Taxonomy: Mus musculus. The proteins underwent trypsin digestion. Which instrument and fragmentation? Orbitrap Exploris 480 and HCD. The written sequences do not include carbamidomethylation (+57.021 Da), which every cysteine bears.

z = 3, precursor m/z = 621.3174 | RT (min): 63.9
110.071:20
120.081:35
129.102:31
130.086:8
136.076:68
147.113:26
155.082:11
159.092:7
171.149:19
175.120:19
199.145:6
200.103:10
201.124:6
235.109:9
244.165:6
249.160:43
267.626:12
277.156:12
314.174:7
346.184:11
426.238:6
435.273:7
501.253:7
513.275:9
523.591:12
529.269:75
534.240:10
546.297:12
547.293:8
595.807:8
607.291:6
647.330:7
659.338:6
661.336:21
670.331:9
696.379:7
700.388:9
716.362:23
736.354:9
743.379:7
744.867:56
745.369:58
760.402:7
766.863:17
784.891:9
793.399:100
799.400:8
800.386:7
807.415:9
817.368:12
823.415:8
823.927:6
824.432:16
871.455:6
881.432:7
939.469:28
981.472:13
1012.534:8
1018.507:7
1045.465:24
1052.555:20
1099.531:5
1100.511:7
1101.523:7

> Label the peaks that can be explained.
175.12 is y_1; 435.27 is y_3; 696.38 is y_5; 939.47 is y_7; 1052.56 is y_8; 659.34 is y_11++; 716.36 is y_13++; 744.87 is y_14++; 793.40 is y_15++; 529.27 is y_15+++; 277.16 is b_2; 807.42 is y_6-NH3; 736.35 is y_14-NH3++; 784.89 is y_15-NH3++; 249.16 is a_2; 155.08 is internal PG; 110.07 is imm. H; 120.08 is imm. F; 136.08 is imm. Y; 745.37 is y_14++ M+1

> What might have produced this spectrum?
YLPGGGAGHLDQNFFLR
Assignment confidence: 99%